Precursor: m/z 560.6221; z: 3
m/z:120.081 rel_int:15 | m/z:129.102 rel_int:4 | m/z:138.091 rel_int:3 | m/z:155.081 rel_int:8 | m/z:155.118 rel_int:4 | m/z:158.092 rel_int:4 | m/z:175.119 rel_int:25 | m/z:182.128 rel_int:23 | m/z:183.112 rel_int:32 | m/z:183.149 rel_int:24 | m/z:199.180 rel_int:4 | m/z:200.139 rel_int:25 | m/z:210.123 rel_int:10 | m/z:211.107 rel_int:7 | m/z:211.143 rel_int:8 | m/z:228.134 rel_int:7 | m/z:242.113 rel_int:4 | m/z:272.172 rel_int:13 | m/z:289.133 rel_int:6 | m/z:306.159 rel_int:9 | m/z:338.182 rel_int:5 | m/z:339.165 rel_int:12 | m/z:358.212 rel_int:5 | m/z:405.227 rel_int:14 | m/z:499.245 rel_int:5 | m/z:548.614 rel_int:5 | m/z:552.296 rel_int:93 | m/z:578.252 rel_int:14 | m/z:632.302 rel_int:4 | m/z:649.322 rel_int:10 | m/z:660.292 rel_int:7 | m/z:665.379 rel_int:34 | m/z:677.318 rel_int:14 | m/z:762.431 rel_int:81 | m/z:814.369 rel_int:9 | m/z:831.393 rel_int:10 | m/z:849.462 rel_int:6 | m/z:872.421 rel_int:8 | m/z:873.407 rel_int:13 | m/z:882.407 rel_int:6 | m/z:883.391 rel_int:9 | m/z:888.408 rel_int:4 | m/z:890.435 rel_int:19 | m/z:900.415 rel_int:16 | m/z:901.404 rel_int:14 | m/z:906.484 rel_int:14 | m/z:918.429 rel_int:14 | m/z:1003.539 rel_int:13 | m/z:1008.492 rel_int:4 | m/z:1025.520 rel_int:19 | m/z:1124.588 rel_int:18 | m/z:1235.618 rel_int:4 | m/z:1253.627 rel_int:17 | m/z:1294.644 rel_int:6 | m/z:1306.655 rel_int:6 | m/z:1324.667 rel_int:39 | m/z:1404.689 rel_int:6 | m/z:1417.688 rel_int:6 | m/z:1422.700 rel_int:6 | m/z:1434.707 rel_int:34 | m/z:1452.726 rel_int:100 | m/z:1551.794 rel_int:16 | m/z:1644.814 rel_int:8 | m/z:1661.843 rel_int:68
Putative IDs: {"QVQAEVPGSPIFVMR with a sodium ion in place of a proton (+21.982 Da); the site is not settled": "90%"}
Identified fragments:
- 1452.726: y13
- 552.296: y4
- 762.431: y6
- 1324.667: y12
- 665.379: y5
- 1434.707: y13-H2O
- 200.139: a2
- 175.119: y1
- 183.149: int. PI-CO
- 890.435: a9
- 1253.627: y11
- 900.415: b9-H2O
- 1551.794: y14
- 120.081: imm(F)
- 901.404: b9-NH3
- 906.484: y8
- 405.227: y3
- 677.318: b6
- 578.252: b5
- 918.429: b9
- 1003.539: y9
- 339.165: b3-NH3
- 210.123: b2-H2O
- 831.393: b8
- 814.369: b8-NH3
- 306.159: y2
- 211.143: int. PI
- 155.081: int. PG
- 228.134: b2
- 660.292: b6-NH3
- 211.107: b2-NH3
- 1306.655: y12-H2O
- 849.462: y7
- 289.133: y2-NH3
- 338.182: b3-H2O
- 358.212: int. PIF
- 242.113: int. PGS
- 1235.618: y11-H2O
- 158.092: y1-NH3

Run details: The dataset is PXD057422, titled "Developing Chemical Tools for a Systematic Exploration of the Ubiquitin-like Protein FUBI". Species sampled: Homo sapiens. Sample conditions: strain: HEK293T; material: cell lysate pulldown; extract: neutravidin affinity pulldown. Protease: trypsin. Measured on Orbitrap Exploris 480. Note that fragments of known charge are reported as if singly charged.